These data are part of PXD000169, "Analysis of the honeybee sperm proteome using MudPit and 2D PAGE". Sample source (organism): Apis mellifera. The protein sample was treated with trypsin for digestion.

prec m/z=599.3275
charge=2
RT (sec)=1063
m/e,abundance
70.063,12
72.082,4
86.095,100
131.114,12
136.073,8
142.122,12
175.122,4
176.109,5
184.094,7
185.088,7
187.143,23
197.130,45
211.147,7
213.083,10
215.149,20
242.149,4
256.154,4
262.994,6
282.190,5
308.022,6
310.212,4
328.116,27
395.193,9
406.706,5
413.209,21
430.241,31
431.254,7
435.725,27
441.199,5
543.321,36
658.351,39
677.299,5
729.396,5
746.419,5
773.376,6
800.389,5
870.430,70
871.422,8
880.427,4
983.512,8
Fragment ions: 70.063 Imm-P, 86.095 Imm-L/I, 175.122 y(1), 185.088 internal PD-28, 187.143 a(2), 197.130 b(2)-18, 211.147 internal IP, 213.083 internal PD, 310.212 b(3)-18, 328.116 internal PDD, 413.209 y(4)-17, 430.241 y(4), 441.199 internal IPDD, 543.321 y(5), 658.351 y(6), 773.376 y(7), 870.430 y(8), 871.422 y(8) 13C, 983.512 y(9)
Top candidate: ITIPDDIPGTR
Est. probability: 0.99
PTMs: none
Monoisotopic mass: 1196.6401 Da
Precursor mass error: +0.3 ppm
Intensity explained: 74%
Bonds covered: 7 of 10
Cleavage: one end was not made by the enzyme
Stretches of unproven order: I1-T2, P8-T10